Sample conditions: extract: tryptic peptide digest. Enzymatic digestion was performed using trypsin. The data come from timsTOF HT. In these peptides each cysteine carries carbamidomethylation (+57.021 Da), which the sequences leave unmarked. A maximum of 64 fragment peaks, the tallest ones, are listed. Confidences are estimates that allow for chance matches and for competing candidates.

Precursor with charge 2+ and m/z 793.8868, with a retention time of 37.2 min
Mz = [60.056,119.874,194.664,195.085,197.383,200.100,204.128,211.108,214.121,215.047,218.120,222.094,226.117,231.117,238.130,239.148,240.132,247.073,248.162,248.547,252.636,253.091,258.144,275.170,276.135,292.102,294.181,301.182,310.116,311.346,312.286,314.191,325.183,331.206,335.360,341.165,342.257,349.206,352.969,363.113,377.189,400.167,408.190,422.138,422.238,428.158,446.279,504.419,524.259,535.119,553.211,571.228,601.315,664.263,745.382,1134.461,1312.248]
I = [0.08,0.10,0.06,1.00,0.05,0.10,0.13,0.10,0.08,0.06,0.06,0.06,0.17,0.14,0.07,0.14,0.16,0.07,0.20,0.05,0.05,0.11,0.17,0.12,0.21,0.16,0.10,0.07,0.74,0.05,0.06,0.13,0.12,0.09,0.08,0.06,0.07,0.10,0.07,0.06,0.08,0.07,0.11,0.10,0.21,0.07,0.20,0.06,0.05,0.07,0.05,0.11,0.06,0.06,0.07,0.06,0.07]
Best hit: GHDFNPQVQAAFQK, leaning, 65%
Annotated peaks: 195.09: b2+ | 258.14: y2-NH3+ | 275.17: y2+ | 292.10: b3-H2O+ | 310.12: b3+ | 325.18: internal-PQV | 422.24: y3+ | 553.21: b5-H2O+ | 571.23: b5+